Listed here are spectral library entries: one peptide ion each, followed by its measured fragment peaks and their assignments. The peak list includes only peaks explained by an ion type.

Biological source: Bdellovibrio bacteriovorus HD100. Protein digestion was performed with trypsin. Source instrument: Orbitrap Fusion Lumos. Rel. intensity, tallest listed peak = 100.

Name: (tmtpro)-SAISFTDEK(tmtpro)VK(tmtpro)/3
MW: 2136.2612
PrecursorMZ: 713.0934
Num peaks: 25
305.214 43 intact tag
364.250 13 a1
392.246 45 b1
451.319 100 y1
463.283 46 b2
491.849 26 y3^2
548.372 28 a3
550.387 52 y2
556.370 64 y4^2
576.366 64 b3
613.879 11 y5^2
663.397 32 b4
707.089 27 prec-H2O^3
737.940 14 y7^2
781.457 48 y8^2
792.459 10 b5-H2O
794.448 33 b9^2
810.464 25 b5
843.980 28 b10^2
873.518 22 y10^2
1026.540 63 b7
1111.731 9 y4
1155.586 15 b8
1226.763 14 y5
1561.914 17 y8
Estimated probability: 99%

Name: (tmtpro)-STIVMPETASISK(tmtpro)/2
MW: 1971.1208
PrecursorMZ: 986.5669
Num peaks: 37
305.214 9 intact tag
328.150 2 int(PET)
392.246 19 b1
451.319 20 y1
465.297 5 a2
475.282 7 b2-H2O
486.217 2 int(PETAS)
493.293 32 b2
520.341 2 y2-H2O
538.351 47 y2
578.383 15 a3
588.367 7 b3-H2O
606.376 61 b3
651.432 12 y3
677.452 10 a4
705.445 100 b4
738.469 20 y4
808.492 7 a5
809.502 9 y5
836.485 88 b5
910.553 12 y6
977.555 7 prec-H2O^2
1021.578 2 y7-H2O
1039.595 4 y7
1062.583 8 b7
1118.635 7 y8-H2O
1136.645 92 y8
1163.625 6 b8
1216.647 3 b9-H2O
1234.666 8 b9
1267.686 34 y9
1321.692 8 b10
1366.755 16 y10
1416.773 4 b11-H2O
1479.835 5 y11
1521.818 3 b12
1580.885 5 y12
Estimated probability: 99%

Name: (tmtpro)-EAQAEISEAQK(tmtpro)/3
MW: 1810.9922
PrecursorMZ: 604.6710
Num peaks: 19
281.679 6 y2-NH3^2
305.214 18 intact tag
325.712 3 y3^2
434.258 15 b1
451.321 66 y1
505.294 15 b2
561.368 6 y2-H2O
562.352 18 y2-NH3
579.379 34 y2
633.351 51 b3
650.415 29 y3
704.390 50 b4
779.459 8 y4
805.440 9 a5
833.432 100 b5
866.490 20 y5
946.515 11 b6
1015.539 4 b7-H2O
1033.546 4 b7
Estimated probability: 99%

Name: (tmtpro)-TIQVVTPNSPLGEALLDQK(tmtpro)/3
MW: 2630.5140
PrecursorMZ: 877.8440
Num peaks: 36
201.123 5 int(VT)
211.143 5 int(PL)
212.103 7 int(PN)
258.108 10 int(GEA)
268.164 5 int(PLG)
281.124 5 int(PNS-H2O)
299.134 17 int(PNS)
305.214 10 intact tag
371.191 4 int(LGEA)
397.207 13 int(PLGE)
400.181 4 int(TPNS)
406.262 11 b1
451.319 54 y1
468.242 8 int(PLGEA)
509.271 6 int(PNSPL)
519.346 18 b2
562.352 16 y2-NH3
579.377 62 y2
581.326 4 int(PLGEAL)
647.404 40 b3
694.405 72 y3
718.479 7 a4
746.472 57 b4
807.488 45 y4
845.540 70 b5
902.566 10 y5-H2O
920.572 21 y5
928.576 11 b6-H2O
946.587 100 b6
991.610 15 y6
1120.652 5 y7
1157.682 9 b8
1177.673 13 y8
1226.702 4 b9-H2O
1244.714 16 b9
1387.808 11 y10
Estimated probability: 99%